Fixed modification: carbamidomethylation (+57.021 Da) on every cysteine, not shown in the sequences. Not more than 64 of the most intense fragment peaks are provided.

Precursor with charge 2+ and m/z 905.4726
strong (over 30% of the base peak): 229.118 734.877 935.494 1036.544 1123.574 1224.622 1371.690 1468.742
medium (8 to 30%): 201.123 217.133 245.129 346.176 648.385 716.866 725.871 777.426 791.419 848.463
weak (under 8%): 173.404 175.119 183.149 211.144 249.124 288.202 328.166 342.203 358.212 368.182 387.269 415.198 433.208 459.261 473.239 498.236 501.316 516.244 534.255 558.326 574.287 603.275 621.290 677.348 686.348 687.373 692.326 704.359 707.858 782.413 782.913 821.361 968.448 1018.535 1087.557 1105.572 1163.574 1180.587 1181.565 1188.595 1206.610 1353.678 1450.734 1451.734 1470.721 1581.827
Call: VELPFTSTSAEFNVLR
Est. probability: 99%
Formula: C82H128N20O26 | Precursor mass error: -0.1 ppm | Neutral mass: 1808.931 Da | Peptide ends: one end was not made by the enzyme | Stretches of unproven order: V1-E2
Fragment assignments:
- 175.119: y1
- 183.149: LP-CO internal
- 201.123: a2
- 211.144: LP internal
- 217.133: PF-CO internal
- 229.118: b2
- 245.129: PF internal
- 249.124: FT internal
- 288.202: y2
- 328.166: PFT-H2O internal
- 342.203: b3
- 346.176: PFT internal
- 358.212: LPF internal
- 387.269: y3
- 433.208: PFTS internal
- 459.261: LPFT internal
- 501.316: y4
- 534.255: PFTST internal
- 621.290: PFTSTS internal
- 648.385: y5
- 677.348: y12-H2O++
- 686.348: y12++
- 687.373: b6
- 725.871: y13-H2O++
- 734.877: y13++
- 777.426: y6
- 782.413: y14-H2O++
- 782.913: y14-H2O++ iso1
- 791.419: y14++
- 848.463: y7
- 935.494: y8
- 1018.535: y9-H2O
- 1036.544: y9
- 1105.572: y10-H2O
- 1123.574: y10
- 1206.610: y11-H2O
- 1224.622: y11
- 1353.678: y12-H2O
- 1371.690: y12
- 1450.734: y13-H2O
- 1451.734: y13-H2O iso1
- 1468.742: y13
- 1581.827: y14

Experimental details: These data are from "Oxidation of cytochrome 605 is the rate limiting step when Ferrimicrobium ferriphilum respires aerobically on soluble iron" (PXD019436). The sample was sourced from Ferrimicrobium acidiphilum DSM 19497. The sample: strain: DSM 19497; material: cells. Enzymatic digestion was performed using trypsin. The fragmentation method was HCD, and the measurements were made on Orbitrap Fusion.